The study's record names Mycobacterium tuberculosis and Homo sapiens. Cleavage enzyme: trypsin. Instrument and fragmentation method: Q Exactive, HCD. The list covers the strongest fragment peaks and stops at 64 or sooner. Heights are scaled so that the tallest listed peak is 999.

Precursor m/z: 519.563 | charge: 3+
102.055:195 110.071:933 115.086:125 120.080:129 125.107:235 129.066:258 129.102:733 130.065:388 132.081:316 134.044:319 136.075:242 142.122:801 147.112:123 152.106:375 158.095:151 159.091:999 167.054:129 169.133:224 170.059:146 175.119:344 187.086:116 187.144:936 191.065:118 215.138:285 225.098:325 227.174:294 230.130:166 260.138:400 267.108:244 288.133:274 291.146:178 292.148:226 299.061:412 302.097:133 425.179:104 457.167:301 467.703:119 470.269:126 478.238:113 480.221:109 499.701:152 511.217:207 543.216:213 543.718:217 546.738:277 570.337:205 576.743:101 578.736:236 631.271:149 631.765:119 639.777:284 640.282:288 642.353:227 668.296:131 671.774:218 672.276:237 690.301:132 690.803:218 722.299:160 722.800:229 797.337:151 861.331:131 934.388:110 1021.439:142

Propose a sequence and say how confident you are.
LTWASHEKM(+15.99)HEGD (99%)

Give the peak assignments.
immonium E (102.06), immonium H (110.07), y(1) (134.04), immonium W (159.09), a(2) (187.14), y(2) (191.07), b(2) (215.14), y(3)-H2O (302.10), internal-ASHE (425.18), y(4) (457.17), y(8)-CH4SO^2 (467.70), y(8)^2 (499.70), y(9)-CH4SO^2 (511.22), y(9)^2 (543.22), y(9)^2 M+1 (543.72), y(10)-CH4SO^2 (546.74), y(10)^2 (578.74), y(11)-CH4SO^2 (639.78), y(11)-CH4SO^2 M+1 (640.28), y(6)-CH4SO (668.30), y(11)^2 (671.77), y(11)^2 M+1 (672.28), y(12)-CH4SO^2 (690.30), y(12)-CH4SO^2 M+1 (690.80), y(12)^2 (722.30), y(12)^2 M+1 (722.80), y(7)-CH4SO (797.34), y(7) (861.33)

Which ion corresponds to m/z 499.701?
The ion observed at m/z 499.701 is y(8)^2. It represents the last 8 residues (HEKMHEGD), charge 2+.

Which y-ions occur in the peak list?
y1, y2, y4, y7, y8, y9, y10, y11 and y12.

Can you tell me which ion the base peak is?
Assignment for m/z 159.091: immonium W, i.e. the immonium ion of tryptophan.

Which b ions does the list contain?
b2.